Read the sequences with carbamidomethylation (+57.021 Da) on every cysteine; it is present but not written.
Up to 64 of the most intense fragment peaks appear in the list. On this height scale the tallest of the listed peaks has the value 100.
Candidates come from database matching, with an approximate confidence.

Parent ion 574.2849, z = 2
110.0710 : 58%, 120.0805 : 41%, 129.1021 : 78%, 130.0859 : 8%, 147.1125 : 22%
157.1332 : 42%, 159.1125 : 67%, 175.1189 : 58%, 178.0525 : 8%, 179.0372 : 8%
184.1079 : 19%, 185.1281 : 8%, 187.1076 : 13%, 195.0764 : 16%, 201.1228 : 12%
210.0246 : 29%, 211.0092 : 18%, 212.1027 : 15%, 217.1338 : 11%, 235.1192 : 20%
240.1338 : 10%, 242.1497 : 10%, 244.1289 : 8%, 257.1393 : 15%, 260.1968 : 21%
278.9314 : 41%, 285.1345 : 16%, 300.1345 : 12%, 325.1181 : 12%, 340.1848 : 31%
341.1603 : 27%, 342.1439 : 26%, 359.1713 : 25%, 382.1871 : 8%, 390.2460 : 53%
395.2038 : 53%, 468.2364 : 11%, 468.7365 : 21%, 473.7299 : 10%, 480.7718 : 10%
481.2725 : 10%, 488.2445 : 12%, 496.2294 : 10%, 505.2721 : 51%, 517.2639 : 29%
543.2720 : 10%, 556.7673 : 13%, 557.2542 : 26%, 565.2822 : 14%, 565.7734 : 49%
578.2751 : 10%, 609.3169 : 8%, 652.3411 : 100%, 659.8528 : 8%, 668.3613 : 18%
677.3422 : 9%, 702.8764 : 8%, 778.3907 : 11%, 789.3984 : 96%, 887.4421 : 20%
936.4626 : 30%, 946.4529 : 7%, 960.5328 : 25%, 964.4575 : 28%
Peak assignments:
652.3411  y5
789.3984  y6
175.1189  y1
110.0710  imm. H
395.2038  y6^2
390.2460  y3
505.2721  y4
565.7734  prec-NH3^2
120.0805  imm. F
936.4626  y7
517.2639  y8^2
341.1603  b3-H2O
342.1439  b3-NH3
359.1713  b3
468.7365  y7^2
184.1079  a2
285.1345  int. FH
195.0764  b2-NH3
212.1027  b2
257.1393  int. FH-CO
565.2822  prec-H2O^2
488.2445  y4-NH3
468.2364  a4
496.2294  b4
382.1871  int. PFH
Best candidate: NPFHFN[+0.9840]SKR - 0.99
PTMs: deamidation on N6; Molecular formula: C52H74N16O14; Share of listed intensity explained: 54%

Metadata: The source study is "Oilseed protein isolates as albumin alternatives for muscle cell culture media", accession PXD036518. Alkaline extraction (pH 12.5), acid precipitation (pH 4.5), resolubilization at pH 7.2, 3 kDa ultrafiltration; DTT/IAA, S-trap trypsin digestion; nanoLC C18 100-min gradient, Orbitrap Exploris 480 DDA. Sample details: organism: Glycine max; material: soybean protein isolate; extract: alkaline extraction, acid precipitation, soluble at pH 7.2, ultrafiltration 3 kDa. Proteins were cut into peptides with trypsin. The measurements used Orbitrap Exploris 480 as the mass spectrometer and HCD for fragmentation.